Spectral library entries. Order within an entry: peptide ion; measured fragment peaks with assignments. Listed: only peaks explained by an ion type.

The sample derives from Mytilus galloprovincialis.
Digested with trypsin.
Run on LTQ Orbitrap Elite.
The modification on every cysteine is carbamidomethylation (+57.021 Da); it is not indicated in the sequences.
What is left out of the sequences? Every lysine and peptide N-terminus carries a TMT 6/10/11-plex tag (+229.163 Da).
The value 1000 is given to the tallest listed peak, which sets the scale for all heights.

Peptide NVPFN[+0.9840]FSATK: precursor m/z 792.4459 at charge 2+
peak 120.081 54 "immonium F"
peak 230.170 751 "tag ion"
peak 316.218 235 "a1"
peak 344.213 1000 "b1"
peak 360.155 162 "internal PFN[+0.9840]"
peak 376.276 162 "y1"
peak 415.286 384 "a2"
peak 443.281 275 "b2"
peak 477.325 84 "y2"
peak 540.333 32 "b3"
peak 548.361 137 "y3"
peak 635.392 122 "y4"
peak 687.397 30 "b4"
peak 782.463 152 "y5"
peak 802.430 144 "b5"
peak 897.482 58 "y6"
peak 949.495 40 "b6"
peak 1044.549 36 "y7"
peak 1123.591 32 "y8-18"
peak 1141.612 130 "y8"
Est. probability: 99%

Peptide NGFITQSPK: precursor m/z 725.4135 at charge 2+
peak 230.168 1000 "tag ion"
peak 344.212 55 "b1"
peak 376.273 303 "y1"
peak 401.232 56 "b2"
peak 473.324 215 "y2"
peak 520.303 135 "a3"
peak 548.299 192 "b3"
peak 560.357 91 "y3"
peak 661.380 99 "b4"
peak 688.412 49 "y4"
peak 789.460 70 "y5"
peak 890.483 77 "b6"
Est. probability: 90%